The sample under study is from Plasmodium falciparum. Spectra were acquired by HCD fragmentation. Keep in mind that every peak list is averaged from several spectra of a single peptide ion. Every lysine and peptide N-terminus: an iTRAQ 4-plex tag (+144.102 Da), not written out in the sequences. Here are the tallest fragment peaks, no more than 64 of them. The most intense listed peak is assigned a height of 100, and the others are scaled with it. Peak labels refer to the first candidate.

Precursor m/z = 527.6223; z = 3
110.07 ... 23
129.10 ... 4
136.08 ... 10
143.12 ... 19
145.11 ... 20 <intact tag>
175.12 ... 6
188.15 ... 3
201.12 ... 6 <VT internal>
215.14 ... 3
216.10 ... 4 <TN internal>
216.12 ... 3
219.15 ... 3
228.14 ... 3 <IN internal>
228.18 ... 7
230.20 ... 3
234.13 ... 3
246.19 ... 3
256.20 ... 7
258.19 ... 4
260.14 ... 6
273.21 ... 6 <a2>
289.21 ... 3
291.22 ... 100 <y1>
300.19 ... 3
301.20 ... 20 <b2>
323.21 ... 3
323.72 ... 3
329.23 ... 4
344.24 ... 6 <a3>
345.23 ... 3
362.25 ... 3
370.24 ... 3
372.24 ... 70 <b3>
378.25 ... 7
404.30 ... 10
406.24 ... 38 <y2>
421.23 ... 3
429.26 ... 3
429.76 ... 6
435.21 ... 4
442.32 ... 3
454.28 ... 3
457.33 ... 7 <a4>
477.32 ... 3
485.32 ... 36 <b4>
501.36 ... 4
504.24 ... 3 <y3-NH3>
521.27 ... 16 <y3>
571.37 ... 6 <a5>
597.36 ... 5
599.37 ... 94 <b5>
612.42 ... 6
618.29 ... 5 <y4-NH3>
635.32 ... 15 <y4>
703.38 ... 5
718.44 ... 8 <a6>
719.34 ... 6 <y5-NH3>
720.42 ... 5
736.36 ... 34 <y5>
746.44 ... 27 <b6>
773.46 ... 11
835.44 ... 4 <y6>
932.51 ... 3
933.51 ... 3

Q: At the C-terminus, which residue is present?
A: K, lysine.

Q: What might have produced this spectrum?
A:
- GVAINFVTNDDK (prob. 99%)

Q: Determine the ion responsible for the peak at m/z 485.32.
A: That peak, m/z 485.32, is b4: the first 4 residues (GVAI), charge 1+.

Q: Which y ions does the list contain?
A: y1, y2, y3, y4, y5 and y6.